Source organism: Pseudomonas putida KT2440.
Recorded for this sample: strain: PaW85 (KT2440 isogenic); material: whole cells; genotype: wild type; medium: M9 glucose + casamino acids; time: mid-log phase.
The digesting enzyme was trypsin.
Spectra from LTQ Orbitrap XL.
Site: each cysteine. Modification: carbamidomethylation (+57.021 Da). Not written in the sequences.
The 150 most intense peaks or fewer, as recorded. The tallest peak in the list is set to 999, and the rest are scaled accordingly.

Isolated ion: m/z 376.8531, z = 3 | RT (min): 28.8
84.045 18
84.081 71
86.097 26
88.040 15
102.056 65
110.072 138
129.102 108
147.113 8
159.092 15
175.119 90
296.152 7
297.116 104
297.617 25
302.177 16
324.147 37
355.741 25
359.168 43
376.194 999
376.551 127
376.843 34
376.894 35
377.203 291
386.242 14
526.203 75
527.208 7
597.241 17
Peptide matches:
1. HWSDAEQKK - 98%
PTMs: none; Calculated mass: 1127.5360 Da; Error: +1.3 ppm; Share of listed intensity explained: 25%; Cleavages seen: 4 of 8; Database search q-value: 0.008; Source protein: Type I restriction enzyme EcoAI R protein (hsdR, Q88DS9); Residues the ladder does not order: H1-W2, S3-D4, E6-K8
Fragment ions: y(1) = 147.113, y(5)^2+ = 302.177, b(2) = 324.147, b(4) = 526.203, b(5) = 597.241, y(1)-H2O = 129.102, y(3)-NH3 = 386.242, a(2) = 296.152, imm(E-H2O) = 84.045, imm(K-NH3) = 84.081, imm(D) = 88.040, imm(E) = 102.056, imm(H) = 110.072, imm(W) = 159.092, b(4) 13C = 527.208